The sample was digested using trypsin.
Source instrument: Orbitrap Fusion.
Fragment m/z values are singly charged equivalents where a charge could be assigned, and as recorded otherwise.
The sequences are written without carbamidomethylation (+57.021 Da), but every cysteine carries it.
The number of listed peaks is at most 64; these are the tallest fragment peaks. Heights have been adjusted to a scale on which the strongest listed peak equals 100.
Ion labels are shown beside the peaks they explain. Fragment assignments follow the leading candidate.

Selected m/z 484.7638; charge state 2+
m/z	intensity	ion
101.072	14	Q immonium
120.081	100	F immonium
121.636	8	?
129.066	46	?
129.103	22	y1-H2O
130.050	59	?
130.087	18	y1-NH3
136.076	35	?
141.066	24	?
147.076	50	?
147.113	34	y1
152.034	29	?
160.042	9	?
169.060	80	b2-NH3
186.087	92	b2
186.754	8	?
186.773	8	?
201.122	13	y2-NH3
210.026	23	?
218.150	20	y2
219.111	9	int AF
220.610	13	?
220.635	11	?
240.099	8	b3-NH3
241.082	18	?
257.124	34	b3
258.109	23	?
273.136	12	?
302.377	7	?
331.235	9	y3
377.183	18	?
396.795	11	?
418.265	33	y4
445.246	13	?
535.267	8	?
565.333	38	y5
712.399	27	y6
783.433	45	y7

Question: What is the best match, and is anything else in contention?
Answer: GQAFFSLAK
Match confidence: near certain
Other candidates: none in contention

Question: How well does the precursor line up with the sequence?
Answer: The m/z should be 484.7636 in theory, so the error is +0.3 ppm.

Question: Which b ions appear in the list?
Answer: b2 and b3.

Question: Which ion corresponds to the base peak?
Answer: m/z 120.081 = F immonium; the immonium ion of phenylalanine.

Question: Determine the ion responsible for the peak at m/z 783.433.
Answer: For m/z 783.433, the assignment is y7: the last 7 residues (AFFSLAK), charge 1+.